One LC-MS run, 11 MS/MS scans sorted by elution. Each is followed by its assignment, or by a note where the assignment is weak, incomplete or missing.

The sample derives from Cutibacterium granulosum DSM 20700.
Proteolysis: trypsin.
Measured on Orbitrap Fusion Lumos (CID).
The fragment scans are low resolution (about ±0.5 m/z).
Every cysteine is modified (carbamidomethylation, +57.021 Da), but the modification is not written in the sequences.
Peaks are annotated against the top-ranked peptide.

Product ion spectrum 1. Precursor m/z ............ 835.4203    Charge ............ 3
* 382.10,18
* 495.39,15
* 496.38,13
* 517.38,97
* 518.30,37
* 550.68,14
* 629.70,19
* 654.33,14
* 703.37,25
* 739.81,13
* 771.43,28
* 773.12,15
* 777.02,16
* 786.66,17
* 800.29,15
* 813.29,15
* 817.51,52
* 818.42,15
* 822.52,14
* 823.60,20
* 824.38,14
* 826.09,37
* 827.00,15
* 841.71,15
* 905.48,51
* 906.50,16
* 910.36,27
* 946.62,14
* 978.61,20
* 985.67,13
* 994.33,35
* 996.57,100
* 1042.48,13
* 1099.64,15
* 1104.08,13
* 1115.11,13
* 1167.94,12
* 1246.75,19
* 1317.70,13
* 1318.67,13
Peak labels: [(517.38, "y5"), (703.37, "y7"), (818.42, "y8"), (905.48, "y9"), (1042.48, "y10"), (1099.64, "y11"), (1246.75, "y12"), (1317.70, "y13"), (813.29, "y16 2+"), (841.71, "y17 2+"), (910.36, "y18 2+"), (822.52, "b8"), (978.61, "b10"), (629.70, "b13 2+"), (800.29, "b16 2+"), (994.33, "b20 2+"), (495.39, "b5-H2O"), (518.30, "y5 isotope"), (906.50, "y9 isotope"), (1318.67, "y13 isotope")]
Ranked matches: {"AVQTLTAHGVHAAFGHSDADAGITR isolated at M+1": "95%"}
Intensity explained: 52%

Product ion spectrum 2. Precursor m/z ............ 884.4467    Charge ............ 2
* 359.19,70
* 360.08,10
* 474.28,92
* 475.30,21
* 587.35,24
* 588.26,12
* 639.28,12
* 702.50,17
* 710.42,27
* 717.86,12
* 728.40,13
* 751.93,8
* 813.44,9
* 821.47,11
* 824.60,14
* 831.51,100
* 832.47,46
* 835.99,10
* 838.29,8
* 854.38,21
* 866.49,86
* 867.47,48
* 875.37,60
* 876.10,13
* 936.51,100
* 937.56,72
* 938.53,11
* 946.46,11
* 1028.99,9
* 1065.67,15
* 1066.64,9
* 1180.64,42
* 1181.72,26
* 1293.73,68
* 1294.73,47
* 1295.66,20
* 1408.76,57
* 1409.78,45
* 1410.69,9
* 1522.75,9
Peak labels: [(359.19, "y3"), (474.28, "y4"), (702.50, "y6"), (831.51, "y7"), (946.46, "y8"), (1180.64, "y10"), (587.35, "b5"), (821.47, "b7"), (936.51, "b8"), (1065.67, "b9"), (1293.73, "b11"), (1408.76, "b12"), (813.44, "y7-H2O"), (751.93, "y13-H2O 2+"), (875.37, "precursor-H2O 2+"), (360.08, "y3 isotope"), (475.30, "y4 isotope"), (588.26, "b5 isotope"), (832.47, "y7 isotope"), (937.56, "b8 isotope"), (1066.64, "b9 isotope"), (1181.72, "y10 isotope"), (1294.73, "b11 isotope"), (1409.78, "b12 isotope")]
Ranked matches: {"VFSPRPHDEIDDLAR isolated at M+1": "99%"}
Intensity explained: 75%
Protein: Tyrosine--tRNA ligase (tyrS, U1F7P7)

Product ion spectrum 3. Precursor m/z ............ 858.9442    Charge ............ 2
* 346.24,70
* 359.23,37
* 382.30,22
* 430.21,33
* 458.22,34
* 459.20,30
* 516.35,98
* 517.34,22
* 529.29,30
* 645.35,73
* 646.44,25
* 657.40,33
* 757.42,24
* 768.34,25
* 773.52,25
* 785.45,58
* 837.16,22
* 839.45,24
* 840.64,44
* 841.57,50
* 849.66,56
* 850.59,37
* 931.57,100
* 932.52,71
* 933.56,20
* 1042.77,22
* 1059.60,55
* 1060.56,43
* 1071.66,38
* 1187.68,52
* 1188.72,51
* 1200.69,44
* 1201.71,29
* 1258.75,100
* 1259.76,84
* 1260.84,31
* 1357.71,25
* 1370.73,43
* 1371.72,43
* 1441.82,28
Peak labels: [(346.24, "y3"), (516.35, "y5"), (645.35, "y6"), (773.52, "y7"), (931.57, "y9"), (1059.60, "y10"), (1187.68, "y11"), (1258.75, "y12"), (1357.71, "y13"), (359.23, "b4"), (458.22, "b5"), (529.29, "b6"), (657.40, "b7"), (785.45, "b8"), (1071.66, "b11"), (1200.69, "b12"), (1370.73, "b14"), (1441.82, "b15"), (768.34, "b8-NH3"), (839.45, "b9-NH3"), (757.42, "a8"), (849.66, "precursor-H2O 2+"), (517.34, "y5 isotope"), (646.44, "y6 isotope"), (932.52, "y9 isotope"), (1060.56, "y10 isotope"), (1201.71, "b12 isotope"), (1259.76, "y12 isotope"), (1371.72, "b14 isotope")]
Ranked matches: {"VGMAVAQQASQEGLAQK isolated at M+1": "99%"}
Intensity explained: 79%
Protein: Malolactic enzyme (L860_04915, A0A9X5R198)

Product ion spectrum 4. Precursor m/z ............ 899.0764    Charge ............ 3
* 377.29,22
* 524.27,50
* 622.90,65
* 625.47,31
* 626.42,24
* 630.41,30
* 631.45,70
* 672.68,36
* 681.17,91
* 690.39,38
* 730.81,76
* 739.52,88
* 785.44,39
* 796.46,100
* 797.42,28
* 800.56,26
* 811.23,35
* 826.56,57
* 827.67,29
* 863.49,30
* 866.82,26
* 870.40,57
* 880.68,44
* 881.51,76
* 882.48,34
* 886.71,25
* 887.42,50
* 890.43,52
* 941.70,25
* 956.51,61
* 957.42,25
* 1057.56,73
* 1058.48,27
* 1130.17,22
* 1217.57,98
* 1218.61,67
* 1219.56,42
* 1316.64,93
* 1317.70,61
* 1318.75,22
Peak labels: [(377.29, "y3"), (524.27, "y4"), (625.47, "y5"), (796.46, "y7"), (956.51, "y8"), (1057.56, "y9"), (1217.57, "y10"), (1316.64, "y11"), (1130.17, "y19 2+"), (800.56, "y14-H2O 2+"), (739.52, "y6 or b13 2+"), (797.42, "y7 isotope"), (957.42, "y8 isotope"), (1058.48, "y9 isotope"), (1218.61, "y10 isotope"), (1317.70, "y11 isotope")]
Ranked matches: {"QGIHPDYHETTVVCTCGNTFTTR isolated at M+1": "95%"}
Intensity explained: 45%
Protein: Large ribosomal subunit protein bL31 (rpmE, U1GIM6)

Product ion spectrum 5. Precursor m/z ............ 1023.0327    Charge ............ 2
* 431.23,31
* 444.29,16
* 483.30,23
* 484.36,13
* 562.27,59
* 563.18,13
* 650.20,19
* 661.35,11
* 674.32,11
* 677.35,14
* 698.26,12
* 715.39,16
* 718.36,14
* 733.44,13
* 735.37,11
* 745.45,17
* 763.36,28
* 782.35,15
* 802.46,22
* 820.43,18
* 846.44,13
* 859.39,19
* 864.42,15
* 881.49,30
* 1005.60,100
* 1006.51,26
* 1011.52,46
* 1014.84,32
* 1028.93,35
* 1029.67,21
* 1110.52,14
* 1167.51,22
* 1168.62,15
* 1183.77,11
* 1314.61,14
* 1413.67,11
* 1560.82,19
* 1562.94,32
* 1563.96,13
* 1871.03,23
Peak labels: [(674.32, "y6"), (802.46, "y7"), (859.39, "y8"), (483.30, "b4"), (733.44, "b6"), (735.37, "b13 2+"), (715.39, "b6-H2O"), (1167.51, "b10-H2O")]
Ranked matches: {"NRPDYSELPIGQVTAIDR isolated at M+1": "85%"}
Intensity explained: 15%
Protein: Small ribosomal subunit biogenesis GTPase RsgA (rsgA, U1GIH5)

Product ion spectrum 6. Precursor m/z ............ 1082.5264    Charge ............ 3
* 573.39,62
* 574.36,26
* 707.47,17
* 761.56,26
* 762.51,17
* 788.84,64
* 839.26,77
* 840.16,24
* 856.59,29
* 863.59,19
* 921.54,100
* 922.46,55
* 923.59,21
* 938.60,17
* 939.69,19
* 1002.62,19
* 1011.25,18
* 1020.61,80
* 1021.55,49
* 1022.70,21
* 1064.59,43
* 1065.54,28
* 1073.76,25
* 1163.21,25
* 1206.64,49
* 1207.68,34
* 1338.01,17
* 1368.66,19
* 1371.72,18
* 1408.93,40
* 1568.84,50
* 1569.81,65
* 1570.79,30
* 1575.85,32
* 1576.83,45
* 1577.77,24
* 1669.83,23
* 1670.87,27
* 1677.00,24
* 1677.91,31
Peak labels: [(573.39, "y5"), (761.56, "y7"), (921.54, "y8"), (1020.61, "y9"), (1206.64, "y10"), (1576.83, "y14"), (788.84, "y14 2+"), (1677.91, "y15"), (839.26, "y15 2+"), (939.69, "y17 2+"), (1368.66, "b12"), (1568.84, "b14"), (1669.83, "b15"), (1163.21, "b21 2+"), (1002.62, "y9-H2O"), (574.36, "y5 isotope"), (922.46, "y8 isotope"), (1021.55, "y9 isotope"), (1207.68, "y10 isotope"), (1577.77, "y14 isotope"), (1670.87, "b15 isotope")]
Ranked matches: {"TTDLPEDQTHVMTVTPN[Deamidated]SAWVCSTPTLSR": "80%", "TTDLPEDQTHVMTVTPNSAWVCSTPTLSR isolated at M+1": "10%"}
The 1 Da shift has two readings: isotope or deamidation.

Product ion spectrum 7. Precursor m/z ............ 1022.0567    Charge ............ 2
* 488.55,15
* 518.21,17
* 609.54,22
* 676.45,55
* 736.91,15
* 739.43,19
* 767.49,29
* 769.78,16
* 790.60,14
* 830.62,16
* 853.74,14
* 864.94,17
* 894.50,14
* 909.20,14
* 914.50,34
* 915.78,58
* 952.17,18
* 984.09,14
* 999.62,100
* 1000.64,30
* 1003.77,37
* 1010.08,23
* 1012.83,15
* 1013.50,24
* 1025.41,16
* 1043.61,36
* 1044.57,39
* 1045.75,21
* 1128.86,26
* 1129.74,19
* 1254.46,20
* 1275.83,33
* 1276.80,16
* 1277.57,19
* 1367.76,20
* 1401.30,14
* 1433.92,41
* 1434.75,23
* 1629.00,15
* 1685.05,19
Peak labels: [(488.55, "y4"), (676.45, "y6"), (999.62, "y9"), (1128.86, "y10"), (1275.83, "y11"), (1433.92, "y13"), (915.78, "y17 2+"), (609.54, "b6"), (767.49, "b8"), (914.50, "b9"), (1043.61, "b10"), (739.43, "a8"), (1012.83, "precursor-H2O 2+"), (1000.64, "y9 isotope"), (1129.74, "y10 isotope"), (1276.80, "y11 isotope"), (1434.75, "y13 isotope")]
Ranked matches: {"IVMAGHSAFEPLITSELVK isolated at M+1": "90%"}
Intensity explained: 57%

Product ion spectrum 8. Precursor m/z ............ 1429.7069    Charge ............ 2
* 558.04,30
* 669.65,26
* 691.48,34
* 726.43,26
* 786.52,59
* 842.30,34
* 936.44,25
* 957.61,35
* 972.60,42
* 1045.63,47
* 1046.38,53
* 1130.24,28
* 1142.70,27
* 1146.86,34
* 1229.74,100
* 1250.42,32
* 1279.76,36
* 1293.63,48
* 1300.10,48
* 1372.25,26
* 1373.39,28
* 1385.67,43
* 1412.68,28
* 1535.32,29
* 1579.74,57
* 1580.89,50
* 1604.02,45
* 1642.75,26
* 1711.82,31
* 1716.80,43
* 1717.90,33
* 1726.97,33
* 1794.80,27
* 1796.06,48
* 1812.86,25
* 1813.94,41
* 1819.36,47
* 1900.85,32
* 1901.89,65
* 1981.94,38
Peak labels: [(691.48, "y7"), (1045.63, "y11"), (1293.63, "y13"), (1579.74, "y16"), (1716.80, "y17"), (1900.85, "y19"), (842.30, "b8"), (957.61, "b9"), (1711.82, "b16"), (1812.86, "b17"), (1794.80, "b17-H2O"), (1580.89, "y16 isotope"), (1717.90, "y17 isotope")]
Ranked matches: {"DKVEAEVADLAHGTQFTPASVMGGADIK isolated at M+1": "90%"}
Intensity explained: 32%
Protein: L-lactate dehydrogenase (ldh, U1FA75)

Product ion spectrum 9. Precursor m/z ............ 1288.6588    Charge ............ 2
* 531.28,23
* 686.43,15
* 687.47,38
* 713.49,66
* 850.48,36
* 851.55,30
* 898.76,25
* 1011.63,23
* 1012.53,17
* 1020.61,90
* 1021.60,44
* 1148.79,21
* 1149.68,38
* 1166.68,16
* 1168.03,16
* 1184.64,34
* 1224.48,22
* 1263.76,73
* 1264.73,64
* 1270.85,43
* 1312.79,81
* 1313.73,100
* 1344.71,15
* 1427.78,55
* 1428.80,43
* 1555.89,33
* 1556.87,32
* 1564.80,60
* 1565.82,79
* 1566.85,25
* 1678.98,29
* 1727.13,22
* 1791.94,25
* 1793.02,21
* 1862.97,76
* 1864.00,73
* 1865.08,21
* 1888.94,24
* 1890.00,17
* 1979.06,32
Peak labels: [(531.28, "y4"), (687.47, "y6"), (850.48, "y7"), (1020.61, "y9"), (1149.68, "y10"), (1312.79, "y11"), (1427.78, "y12"), (1564.80, "y13"), (1791.94, "y15"), (1862.97, "y16"), (1168.03, "y20 2+"), (1224.48, "y21 2+"), (713.49, "b6"), (1011.63, "b9"), (1148.79, "b10"), (1263.76, "b11"), (1555.89, "b13"), (1888.94, "b16"), (1012.53, "b9 isotope"), (1021.60, "y9 isotope"), (1264.73, "b11 isotope"), (1428.80, "y12 isotope"), (1556.87, "b13 isotope"), (1793.02, "y15 isotope"), (1864.00, "y16 isotope"), (1890.00, "b16 isotope")]
Ranked matches: {"KLGIWDANLHDYEGLYGVELNR isolated at M+1": "95%"}
Intensity explained: 70%

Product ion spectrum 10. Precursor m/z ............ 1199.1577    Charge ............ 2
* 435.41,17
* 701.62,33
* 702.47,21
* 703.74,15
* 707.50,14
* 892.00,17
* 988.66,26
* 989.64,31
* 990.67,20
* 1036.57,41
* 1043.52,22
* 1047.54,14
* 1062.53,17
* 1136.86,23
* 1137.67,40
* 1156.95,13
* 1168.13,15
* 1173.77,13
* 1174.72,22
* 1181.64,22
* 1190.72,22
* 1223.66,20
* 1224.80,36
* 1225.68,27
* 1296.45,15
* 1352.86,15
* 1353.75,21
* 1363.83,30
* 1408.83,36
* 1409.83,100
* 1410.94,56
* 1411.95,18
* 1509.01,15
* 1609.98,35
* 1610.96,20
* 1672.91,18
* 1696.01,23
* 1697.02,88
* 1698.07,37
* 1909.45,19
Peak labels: [(435.41, "y3"), (1136.86, "y10"), (1223.66, "y11"), (1408.83, "y14"), (1696.01, "y17"), (701.62, "b7"), (988.66, "b10"), (1173.77, "b13"), (1672.91, "b18-H2O")]
Ranked matches: {"KAGMTLVSTVGGASGPLYGTLFLR isolated at M+1": "90%"}
Intensity explained: 19%

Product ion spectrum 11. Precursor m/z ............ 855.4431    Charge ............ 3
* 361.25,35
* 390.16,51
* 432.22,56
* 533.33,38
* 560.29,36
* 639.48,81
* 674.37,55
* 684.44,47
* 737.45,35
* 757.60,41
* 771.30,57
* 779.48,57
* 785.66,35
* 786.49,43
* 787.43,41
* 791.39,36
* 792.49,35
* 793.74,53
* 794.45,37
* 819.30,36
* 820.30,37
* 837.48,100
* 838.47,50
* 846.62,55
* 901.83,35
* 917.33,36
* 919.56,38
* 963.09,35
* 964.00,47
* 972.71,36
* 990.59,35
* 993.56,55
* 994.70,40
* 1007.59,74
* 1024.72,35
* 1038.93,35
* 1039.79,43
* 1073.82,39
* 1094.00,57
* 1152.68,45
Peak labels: [(390.16, "y4"), (560.29, "y6"), (674.37, "y7"), (737.45, "y14 2+"), (963.09, "y18 2+"), (639.48, "b6"), (993.56, "b9"), (994.70, "b9 isotope")]
Ranked matches: {"VIIAIEPQEPGFGYEFVNAVTGGR isolated at M+1": "50%", "VIIAIEPQ[Deamidated]EPGFGYEFVNAVTGGR": "15%", "VIIAIEPQEPGFGYEFVN[Deamidated]AVTGGR": "5%"}
The 1 Da shift has two readings: isotope or deamidation.